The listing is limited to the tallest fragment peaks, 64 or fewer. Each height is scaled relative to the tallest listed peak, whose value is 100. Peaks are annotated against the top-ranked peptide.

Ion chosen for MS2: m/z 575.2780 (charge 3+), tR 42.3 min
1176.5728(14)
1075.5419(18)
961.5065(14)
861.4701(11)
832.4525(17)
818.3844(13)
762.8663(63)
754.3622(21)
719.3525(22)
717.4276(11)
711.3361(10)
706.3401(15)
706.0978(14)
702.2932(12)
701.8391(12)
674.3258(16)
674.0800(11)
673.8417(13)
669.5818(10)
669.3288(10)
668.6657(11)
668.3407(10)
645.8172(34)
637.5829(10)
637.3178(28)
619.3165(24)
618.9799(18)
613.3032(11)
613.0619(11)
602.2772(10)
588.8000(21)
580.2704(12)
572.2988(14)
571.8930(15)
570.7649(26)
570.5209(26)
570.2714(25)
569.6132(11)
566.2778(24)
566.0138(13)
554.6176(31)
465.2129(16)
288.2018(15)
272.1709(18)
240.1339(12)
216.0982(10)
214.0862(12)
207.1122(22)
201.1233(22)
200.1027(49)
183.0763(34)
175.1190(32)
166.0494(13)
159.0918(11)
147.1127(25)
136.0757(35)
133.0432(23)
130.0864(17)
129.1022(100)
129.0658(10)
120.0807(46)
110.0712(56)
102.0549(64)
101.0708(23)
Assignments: {"102.05": "Imm-E", "762.87": "y13^2", "200.10": "b2", "120.08": "Imm-F", "183.08": "b2-NH3", "645.82": "y11^2", "175.12": "y1", "101.07": "Imm-Q", "719.35": "y12^2", "588.80": "y10^2", "754.36": "y13-NH3^2", "1075.54": "y9", "832.45": "y7", "288.20": "y2", "961.51": "y8", "1176.57": "y10", "818.38": "y14-NH3^2", "569.61": "p-NH3^3", "717.43": "y6"}
Possible sequences:
- AQSFNTNEDTAEKLR (prob. 99%)
Chemical formula: C71H114N22O28
Theoretical neutral mass: 1722.8173 Da
Error: -3.0 ppm
Cleavages seen: 10 of 14
Measured neutral mass: 1722.812 Da
Peptide ends: one end was not made by the enzyme

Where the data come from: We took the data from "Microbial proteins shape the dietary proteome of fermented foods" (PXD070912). Sample conditions: material: tempeh; extract: SDS lysate, S-Trap tryptic peptides. Proteolysis: trypsin. The instrument in this experiment was Orbitrap Exploris 480; ions were fragmented by HCD.